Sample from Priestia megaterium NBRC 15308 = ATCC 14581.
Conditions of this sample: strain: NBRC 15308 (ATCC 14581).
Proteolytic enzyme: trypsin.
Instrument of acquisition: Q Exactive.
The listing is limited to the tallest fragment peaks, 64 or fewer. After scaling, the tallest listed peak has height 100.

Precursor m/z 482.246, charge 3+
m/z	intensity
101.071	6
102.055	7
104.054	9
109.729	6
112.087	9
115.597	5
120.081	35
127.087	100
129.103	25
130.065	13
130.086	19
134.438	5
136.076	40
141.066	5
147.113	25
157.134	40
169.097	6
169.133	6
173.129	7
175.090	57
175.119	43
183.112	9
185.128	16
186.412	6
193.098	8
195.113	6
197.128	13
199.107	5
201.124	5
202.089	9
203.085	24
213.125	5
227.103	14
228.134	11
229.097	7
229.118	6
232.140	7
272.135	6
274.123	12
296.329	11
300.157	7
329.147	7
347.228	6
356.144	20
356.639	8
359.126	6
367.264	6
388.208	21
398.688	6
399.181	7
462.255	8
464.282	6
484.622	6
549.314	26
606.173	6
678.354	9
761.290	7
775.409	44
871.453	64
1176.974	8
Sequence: AMALDAPPELFNR
Match confidence: 99%
Chemical formula: C64H101N17O19S | Cleavages seen: 6 of 12 | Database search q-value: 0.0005 | Measured neutral mass: 1443.716 Da
Peak identities: 102.055 Imm-E, 104.054 Imm-M, 112.087 Imm-R-NH3, 120.081 Imm-F, 175.090 a2, 175.119 y1, 203.085 b2, 272.135 y2-NH3, 274.123 b3, 300.157 int(ALD), 388.208 y6++, 549.314 y4, 678.354 y5, 775.409 y6